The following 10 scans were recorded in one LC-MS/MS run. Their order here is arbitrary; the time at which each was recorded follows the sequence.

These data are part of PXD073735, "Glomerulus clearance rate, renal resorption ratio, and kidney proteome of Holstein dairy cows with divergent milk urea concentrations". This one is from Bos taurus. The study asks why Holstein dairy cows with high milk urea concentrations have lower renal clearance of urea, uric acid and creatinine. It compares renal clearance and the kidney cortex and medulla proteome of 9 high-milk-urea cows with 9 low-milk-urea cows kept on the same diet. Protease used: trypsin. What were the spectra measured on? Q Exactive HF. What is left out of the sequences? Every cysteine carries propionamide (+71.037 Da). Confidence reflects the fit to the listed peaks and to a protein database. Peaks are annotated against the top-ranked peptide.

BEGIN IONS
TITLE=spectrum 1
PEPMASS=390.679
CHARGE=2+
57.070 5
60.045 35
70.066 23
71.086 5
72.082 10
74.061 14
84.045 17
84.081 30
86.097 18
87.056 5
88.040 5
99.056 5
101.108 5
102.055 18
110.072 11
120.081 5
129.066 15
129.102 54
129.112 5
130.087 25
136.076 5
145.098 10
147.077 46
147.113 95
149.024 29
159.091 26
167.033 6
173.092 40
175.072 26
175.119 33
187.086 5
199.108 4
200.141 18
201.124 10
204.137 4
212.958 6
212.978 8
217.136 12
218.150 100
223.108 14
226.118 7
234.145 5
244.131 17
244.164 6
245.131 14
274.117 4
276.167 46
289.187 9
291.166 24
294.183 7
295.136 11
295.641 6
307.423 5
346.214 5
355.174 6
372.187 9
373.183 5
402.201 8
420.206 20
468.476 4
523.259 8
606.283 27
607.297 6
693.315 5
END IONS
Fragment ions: 147.113 [y(1)]; 234.145 [y(2)]; 291.166 [y(3)]; 420.206 [y(4)]; 606.283 [y(5)]; 693.315 [y(6)]; 175.072 [b(2)]; 129.102 [y(1)-18]; 130.087 [y(1)-17]; 402.201 [y(4)-18]; 295.136 [y(5)-17^2+]; 60.045 [a(1)]; 147.077 [a(2)]; 84.045 [immonium E-18]; 84.081 [immonium K-17]; 101.108 [immonium K]; 102.055 [immonium E]; 159.091 [immonium W]
Candidates:
- SSWEGSK | 99%
RT: 14.7 min

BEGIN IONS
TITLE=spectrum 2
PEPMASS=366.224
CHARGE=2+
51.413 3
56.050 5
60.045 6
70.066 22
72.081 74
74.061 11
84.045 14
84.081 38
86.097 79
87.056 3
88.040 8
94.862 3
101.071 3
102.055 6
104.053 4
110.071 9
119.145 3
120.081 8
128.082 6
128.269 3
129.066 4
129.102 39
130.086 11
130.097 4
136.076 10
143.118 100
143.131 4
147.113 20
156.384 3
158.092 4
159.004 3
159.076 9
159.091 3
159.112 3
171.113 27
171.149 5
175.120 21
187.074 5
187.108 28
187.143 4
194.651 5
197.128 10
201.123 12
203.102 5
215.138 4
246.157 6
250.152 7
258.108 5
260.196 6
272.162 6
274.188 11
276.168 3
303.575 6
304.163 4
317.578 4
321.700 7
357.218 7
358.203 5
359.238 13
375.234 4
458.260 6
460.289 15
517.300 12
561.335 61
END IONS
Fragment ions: 175.120 [y(1)]; 246.157 [y(2)]; 359.238 [y(3)]; 460.289 [y(4)]; 561.335 [y(5)]; 171.113 [b(2)]; 272.162 [b(3)]; 158.092 [y(1)-17]; 321.700 [y(6)-18^2+]; 143.118 [a(2)]; 357.218 [prec-18^2+]; 187.143 [int(TI-28)]; 197.128 [int(TI-18)]; 201.123 [int(VT)]; 203.102 [int(TT)]; 215.138 [int(TI)]; 72.081 [immonium V]; 74.061 [immonium T]; 86.097 [immonium L/I]
Candidates:
- AVTTIAR | 95%
RT: 22.1 min

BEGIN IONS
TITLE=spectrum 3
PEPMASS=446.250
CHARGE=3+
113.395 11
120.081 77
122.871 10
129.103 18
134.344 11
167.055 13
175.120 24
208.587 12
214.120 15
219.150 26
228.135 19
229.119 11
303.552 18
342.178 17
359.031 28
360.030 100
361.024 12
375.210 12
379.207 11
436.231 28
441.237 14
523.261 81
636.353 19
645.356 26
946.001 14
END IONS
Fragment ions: 175.120 [y(1)]; 379.207 [y(3)]; 436.231 [y(4)]; 523.261 [y(5)]; 636.353 [y(6)]; 214.120 [b(2)]; 342.178 [b(3)]; 228.135 [int(VQ)]; 120.081 [immonium F]
Candidates:
- NVQVFLISGGFR | 99%
RT: 81.9 min

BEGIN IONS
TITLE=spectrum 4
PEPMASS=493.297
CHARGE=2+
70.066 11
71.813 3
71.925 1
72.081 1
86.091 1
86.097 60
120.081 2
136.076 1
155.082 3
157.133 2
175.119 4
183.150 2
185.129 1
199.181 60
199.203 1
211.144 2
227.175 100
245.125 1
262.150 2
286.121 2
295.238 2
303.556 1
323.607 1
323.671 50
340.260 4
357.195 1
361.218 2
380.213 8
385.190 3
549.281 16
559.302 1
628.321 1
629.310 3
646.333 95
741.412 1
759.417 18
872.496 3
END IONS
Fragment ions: 175.119 [y(1)]; 262.150 [y(2)]; 361.218 [y(3)]; 549.281 [y(5)]; 646.333 [y(6)]; 323.671 [y(6)^2+]; 759.417 [y(7)]; 380.213 [y(7)^2+]; 872.496 [y(8)]; 227.175 [b(2)]; 340.260 [b(3)]; 245.125 [y(2)-17]; 628.321 [y(6)-18]; 629.310 [y(6)-17]; 741.412 [y(7)-18]; 199.181 [a(2)]; 155.082 [int(PG)]; 183.150 [int(LP-28)]; 211.144 [int(LP)]; 286.121 [int(PGM)]; 385.190 [int(PGMV)]; 70.066 [immonium P]; 72.081 [immonium V]; 86.097 [immonium L/I]
Candidates:
- ILLPGMVSR | 99%
RT: 65.6 min

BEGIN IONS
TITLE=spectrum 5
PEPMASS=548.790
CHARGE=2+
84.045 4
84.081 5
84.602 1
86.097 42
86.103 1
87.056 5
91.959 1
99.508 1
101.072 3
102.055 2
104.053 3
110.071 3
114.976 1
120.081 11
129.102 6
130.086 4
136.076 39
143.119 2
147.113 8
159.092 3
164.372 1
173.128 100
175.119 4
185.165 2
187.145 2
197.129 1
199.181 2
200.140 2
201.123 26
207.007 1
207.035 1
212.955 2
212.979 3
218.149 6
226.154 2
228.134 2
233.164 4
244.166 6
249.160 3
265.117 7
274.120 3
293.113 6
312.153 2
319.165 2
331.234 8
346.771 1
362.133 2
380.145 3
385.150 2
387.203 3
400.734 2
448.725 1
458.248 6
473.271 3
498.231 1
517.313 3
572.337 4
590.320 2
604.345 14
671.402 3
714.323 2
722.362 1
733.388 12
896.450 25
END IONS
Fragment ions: 147.113 [y(1)]; 218.149 [y(2)]; 331.234 [y(3)]; 517.313 [y(4)]; 604.345 [y(5)]; 733.388 [y(6)]; 896.450 [y(7)]; 448.725 [y(7)^2+]; 201.123 [b(2)]; 129.102 [y(1)-18]; 130.086 [y(1)-17]; 200.140 [y(2)-18]; 173.128 [a(2)]; 265.117 [int(YE-28)]; 274.120 [int(SW)]; 293.113 [int(YE)]; 362.133 [int(YES-18)]; 380.145 [int(YES)]; 387.203 [int(SWL)]; 84.045 [immonium E-18]; 84.081 [immonium K-17]; 86.097 [immonium L/I]; 102.055 [immonium E]; 136.076 [immonium Y]; 159.092 [immonium W]
Candidates:
- SLYESWLAK | 90%
RT: 66.9 min

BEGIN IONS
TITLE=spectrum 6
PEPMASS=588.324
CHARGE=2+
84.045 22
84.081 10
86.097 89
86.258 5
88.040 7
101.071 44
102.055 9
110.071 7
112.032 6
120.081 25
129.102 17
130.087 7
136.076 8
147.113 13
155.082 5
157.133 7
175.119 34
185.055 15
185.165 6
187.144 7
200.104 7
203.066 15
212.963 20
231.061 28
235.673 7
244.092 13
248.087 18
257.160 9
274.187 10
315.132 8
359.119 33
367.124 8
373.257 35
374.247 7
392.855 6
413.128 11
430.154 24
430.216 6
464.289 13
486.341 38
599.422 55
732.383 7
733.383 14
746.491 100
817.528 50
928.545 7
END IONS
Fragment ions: 175.119 [y(1)]; 274.187 [y(2)]; 373.257 [y(3)]; 486.341 [y(4)]; 599.422 [y(5)]; 746.491 [y(6)]; 817.528 [y(7)]; 231.061 [b(2)]; 359.119 [b(3)]; 430.154 [b(4)]; 257.160 [y(2)-17]; 413.128 [b(4)-17]; 88.040 [a(1)]; 203.066 [a(2)]; 200.104 [int(QA)]; 244.092 [int(DQ)]; 315.132 [int(DQA)]; 84.045 [immonium Q-17]; 86.097 [immonium L/I]; 101.071 [immonium Q]; 120.081 [immonium F]
Candidates:
- DDQAFLIVVR | 99%
RT: 77.8 min

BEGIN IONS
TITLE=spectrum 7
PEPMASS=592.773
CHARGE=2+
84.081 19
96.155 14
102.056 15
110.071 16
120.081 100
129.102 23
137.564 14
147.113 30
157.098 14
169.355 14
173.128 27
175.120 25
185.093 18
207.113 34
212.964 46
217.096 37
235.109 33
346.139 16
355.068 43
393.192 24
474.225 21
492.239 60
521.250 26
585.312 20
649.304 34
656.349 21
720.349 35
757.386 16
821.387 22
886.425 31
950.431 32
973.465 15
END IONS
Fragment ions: 175.120 [y(1)]; 393.192 [y(3)]; 521.250 [y(4)]; 649.304 [y(5)]; 720.349 [y(6)]; 821.387 [y(7)]; 950.431 [y(8)]; 235.109 [b(2)]; 585.312 [y(5)-64]; 656.349 [y(6)-64]; 973.465 [y(9)-64]; 217.096 [b(2)-18]; 346.139 [b(3)-18]; 207.113 [a(2)]; 102.056 [immonium E]; 120.081 [immonium F]
Candidates:
- FSETAQQAM[Oxidation]R | 99%
RT: 18.8 min

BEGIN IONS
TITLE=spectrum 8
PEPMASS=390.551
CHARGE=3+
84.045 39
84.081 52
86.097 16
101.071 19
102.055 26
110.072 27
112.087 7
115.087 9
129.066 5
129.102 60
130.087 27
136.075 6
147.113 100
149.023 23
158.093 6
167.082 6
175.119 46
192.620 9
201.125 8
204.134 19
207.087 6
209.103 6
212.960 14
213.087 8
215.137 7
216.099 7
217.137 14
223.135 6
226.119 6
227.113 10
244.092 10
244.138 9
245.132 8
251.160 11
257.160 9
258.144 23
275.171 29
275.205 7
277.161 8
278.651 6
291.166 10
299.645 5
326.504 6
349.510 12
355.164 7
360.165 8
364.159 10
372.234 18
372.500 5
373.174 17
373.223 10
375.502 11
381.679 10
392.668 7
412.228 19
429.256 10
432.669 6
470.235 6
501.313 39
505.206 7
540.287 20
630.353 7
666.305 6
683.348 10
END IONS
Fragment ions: 147.113 [y(1)]; 501.313 [y(4)]; 251.160 [y(4)^2+]; 630.353 [y(5)]; 244.138 [b(2)]; 412.228 [b(4)]; 540.287 [b(5)]; 129.102 [y(1)-18]; 130.087 [y(1)-17]; 227.113 [b(2)-17]; 84.045 [immonium E-18]; 84.081 [immonium K-17]; 101.071 [immonium Q]; 102.055 [immonium E]; 112.087 [immonium R-17]
Candidates:
- SRPAQEPTRK | 99%
RT: 8.1 min

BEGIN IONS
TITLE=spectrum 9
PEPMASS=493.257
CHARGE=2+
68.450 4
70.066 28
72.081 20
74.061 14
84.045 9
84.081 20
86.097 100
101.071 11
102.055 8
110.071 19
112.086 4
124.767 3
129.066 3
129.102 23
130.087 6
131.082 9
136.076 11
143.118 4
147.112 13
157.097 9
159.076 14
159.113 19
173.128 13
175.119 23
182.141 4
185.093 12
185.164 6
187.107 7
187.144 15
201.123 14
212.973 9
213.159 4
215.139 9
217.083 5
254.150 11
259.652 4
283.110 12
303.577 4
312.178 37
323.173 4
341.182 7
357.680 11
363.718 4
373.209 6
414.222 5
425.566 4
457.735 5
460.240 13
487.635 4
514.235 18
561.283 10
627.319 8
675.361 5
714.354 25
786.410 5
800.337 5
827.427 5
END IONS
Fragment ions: 175.119 [y(1)]; 312.178 [y(2)]; 514.235 [y(4)]; 627.319 [y(5)]; 714.354 [y(6)]; 357.680 [y(6)^2+]; 827.427 [y(7)]; 414.222 [y(7)^2+]; 457.735 [y(8)^2+]; 159.076 [b(2)]; 254.150 [b(3)-18]; 341.182 [b(4)-18]; 131.082 [a(2)]; 173.128 [int(SL-28)]; 201.123 [int(SL)]; 86.097 [immonium L/I]; 110.071 [immonium H]; 112.086 [immonium R-17]
Candidates:
- ASLSLSDHR | 99%
RT: 28.7 min

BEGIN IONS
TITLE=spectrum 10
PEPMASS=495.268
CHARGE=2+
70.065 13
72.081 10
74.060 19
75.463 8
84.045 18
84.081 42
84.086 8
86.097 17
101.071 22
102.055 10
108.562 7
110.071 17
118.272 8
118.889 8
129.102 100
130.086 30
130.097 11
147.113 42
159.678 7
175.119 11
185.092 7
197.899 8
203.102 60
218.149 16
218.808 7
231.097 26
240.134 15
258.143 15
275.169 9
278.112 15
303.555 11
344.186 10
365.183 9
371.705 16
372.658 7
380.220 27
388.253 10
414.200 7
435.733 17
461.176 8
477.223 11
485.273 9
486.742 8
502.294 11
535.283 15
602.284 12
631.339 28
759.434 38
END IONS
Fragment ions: 147.113 [y(1)]; 275.169 [y(2)]; 388.253 [y(3)]; 502.294 [y(4)]; 631.339 [y(5)]; 759.434 [y(6)]; 380.220 [y(6)^2+]; 231.097 [b(2)]; 602.284 [b(5)]; 129.102 [y(1)-18]; 130.086 [y(1)-17]; 258.143 [y(2)-17]; 485.273 [y(4)-17]; 371.705 [y(6)-17^2+]; 435.733 [y(7)-18^2+]; 74.060 [a(1)]; 203.102 [a(2)]; 84.045 [immonium E-18]; 84.081 [immonium K-17]; 86.097 [immonium L/I]; 101.071 [immonium Q]; 102.055 [immonium E]
Candidates:
- TEKENIQK | 99%
RT: 8.8 min